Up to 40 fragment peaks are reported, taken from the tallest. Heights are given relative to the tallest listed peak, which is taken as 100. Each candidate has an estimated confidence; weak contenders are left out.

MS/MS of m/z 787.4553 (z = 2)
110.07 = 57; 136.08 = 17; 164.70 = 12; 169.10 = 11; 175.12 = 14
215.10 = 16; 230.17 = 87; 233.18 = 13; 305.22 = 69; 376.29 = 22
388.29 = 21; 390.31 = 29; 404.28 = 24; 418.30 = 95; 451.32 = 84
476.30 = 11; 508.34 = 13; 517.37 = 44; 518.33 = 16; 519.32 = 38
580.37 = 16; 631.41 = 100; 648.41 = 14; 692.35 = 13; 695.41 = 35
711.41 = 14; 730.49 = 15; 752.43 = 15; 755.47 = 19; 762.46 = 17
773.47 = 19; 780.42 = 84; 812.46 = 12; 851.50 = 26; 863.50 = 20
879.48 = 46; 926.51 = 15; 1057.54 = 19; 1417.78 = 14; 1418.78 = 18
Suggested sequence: [+304.2071]-LVMNTMEK[+304.2071] 0.99
Mods: a TMTpro tag on the N-terminus and a TMTpro tag on K8 | Chemical formula: C56[13C]14H122N12[15N]4O19S2 | Theoretical neutral mass: 1572.8865 Da | Explained intensity: 37% | Bond coverage: 7 of 7
Identified fragments:
451.32  y1
580.37  y2
711.41  y3
812.46  y4
926.51  y5
1057.54  y6
418.30  b1
517.37  b2
648.41  b3
762.46  b4
863.50  b5
390.31  a1
305.22  cleaved tag

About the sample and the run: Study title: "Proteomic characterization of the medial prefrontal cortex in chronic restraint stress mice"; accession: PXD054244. The analysed material came from Mus musculus. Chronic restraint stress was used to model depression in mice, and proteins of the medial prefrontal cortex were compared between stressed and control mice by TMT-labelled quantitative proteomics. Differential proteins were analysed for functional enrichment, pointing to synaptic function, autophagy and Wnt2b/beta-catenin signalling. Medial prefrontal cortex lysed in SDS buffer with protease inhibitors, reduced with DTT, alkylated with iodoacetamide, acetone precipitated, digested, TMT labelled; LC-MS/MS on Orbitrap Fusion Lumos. Experimental condition: material: medial prefrontal cortex. Proteolysis was carried out with trypsin. Data were collected on Orbitrap Fusion Lumos.